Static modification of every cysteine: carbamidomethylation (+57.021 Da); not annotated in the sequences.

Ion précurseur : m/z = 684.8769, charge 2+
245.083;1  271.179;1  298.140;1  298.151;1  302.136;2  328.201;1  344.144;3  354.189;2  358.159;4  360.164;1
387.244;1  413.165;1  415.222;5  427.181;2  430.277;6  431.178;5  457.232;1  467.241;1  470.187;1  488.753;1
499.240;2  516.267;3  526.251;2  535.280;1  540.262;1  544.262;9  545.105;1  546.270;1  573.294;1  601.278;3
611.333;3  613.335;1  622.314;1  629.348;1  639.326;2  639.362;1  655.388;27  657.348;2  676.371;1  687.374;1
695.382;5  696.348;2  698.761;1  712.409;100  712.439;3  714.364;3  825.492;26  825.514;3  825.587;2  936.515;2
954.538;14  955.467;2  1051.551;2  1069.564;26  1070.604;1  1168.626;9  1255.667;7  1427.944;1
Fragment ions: 430.277 is y(4), 655.388 is y(6), 328.201 is y(6)^2, 712.409 is y(7), 825.492 is y(8), 954.538 is y(9), 1069.564 is y(10), 535.280 is y(10)^2, 1168.626 is y(11), 1255.667 is y(12), 415.222 is b(4), 544.262 is b(5), 657.348 is b(6), 714.364 is b(7), 695.382 is y(7)-NH3, 936.515 is y(9)-H2O, 1051.551 is y(10)-H2O, 526.251 is b(5)-H2O, 639.326 is b(6)-H2O, 696.348 is b(7)-H2O, 516.267 is a(5), 629.348 is a(6), 676.371 is p-NH3^2, 302.136 is internal SVD, 344.144 is internal VDE, 358.159 is internal DEI, 431.178 is internal SVDE, 457.232 is internal VDEI
Peptide matches: {"ISVDEIGPQALAR": "firm, 99%"}
PTMs: none
Molecular formula: C59H101N17O20
Calculated mass: 1367.7409 Da
Mass error: -1.2 ppm
Cleavages seen: 8 of 12
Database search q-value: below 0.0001
Order taken from the database: P8-Q9, A10-R13

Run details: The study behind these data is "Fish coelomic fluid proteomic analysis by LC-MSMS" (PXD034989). Protease: trypsin. Spectra were acquired on timsTOF Pro.